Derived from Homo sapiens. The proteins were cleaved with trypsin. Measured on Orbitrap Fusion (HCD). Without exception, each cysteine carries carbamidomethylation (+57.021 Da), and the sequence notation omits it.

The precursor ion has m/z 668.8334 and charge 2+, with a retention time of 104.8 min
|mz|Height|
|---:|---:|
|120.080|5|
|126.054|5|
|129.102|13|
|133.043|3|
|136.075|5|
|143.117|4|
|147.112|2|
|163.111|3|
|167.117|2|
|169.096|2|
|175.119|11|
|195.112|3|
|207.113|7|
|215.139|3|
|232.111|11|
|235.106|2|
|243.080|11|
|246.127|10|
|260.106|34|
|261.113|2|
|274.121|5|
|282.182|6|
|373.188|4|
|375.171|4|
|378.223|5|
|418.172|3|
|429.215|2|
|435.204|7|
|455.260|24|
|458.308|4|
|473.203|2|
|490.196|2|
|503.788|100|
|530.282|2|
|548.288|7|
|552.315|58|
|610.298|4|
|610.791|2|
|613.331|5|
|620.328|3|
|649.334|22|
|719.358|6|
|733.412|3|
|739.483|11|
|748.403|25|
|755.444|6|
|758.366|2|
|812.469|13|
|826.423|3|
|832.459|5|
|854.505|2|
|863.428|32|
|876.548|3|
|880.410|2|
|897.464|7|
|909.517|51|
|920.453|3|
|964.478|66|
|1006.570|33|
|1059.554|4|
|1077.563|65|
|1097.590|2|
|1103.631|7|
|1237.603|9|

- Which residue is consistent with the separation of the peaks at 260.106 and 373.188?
  Observed difference: 113.082. Matching residue: leucine or isoleucine (L/I). Residue mass: 113.084.

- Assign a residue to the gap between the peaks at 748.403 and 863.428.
  They sit 115.025 apart, and that matches aspartate (D) (residue mass 115.027).

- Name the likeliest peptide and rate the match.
  VCLTDVTIMER 99%

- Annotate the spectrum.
  y8+: 964.478
y9+: 1077.563
b2+: 260.106
y7+: 863.428
y6+: 748.403
y5+: 649.334
y1+: 175.119
a2+: 232.111
y10+: 1237.603
y3+: 435.204
y4+: 548.288
y9-H2O+: 1059.554
y10-H2O++: 610.298
b3+: 373.188
int. CLT: 375.171
imm C(cam): 133.043
y3-NH3+: 418.172
y4-H2O+: 530.282
y10-NH3++: 610.791
int. CLTD: 490.196
Another precursor seems to contribute: SFPPPGPAEGLLR, charge 2, m/z 669.36; its peaks: b4+ 429.215, y4+ 458.308, y7+ 755.444, y8+ 812.469, y9+ 909.517, y10+ 1006.570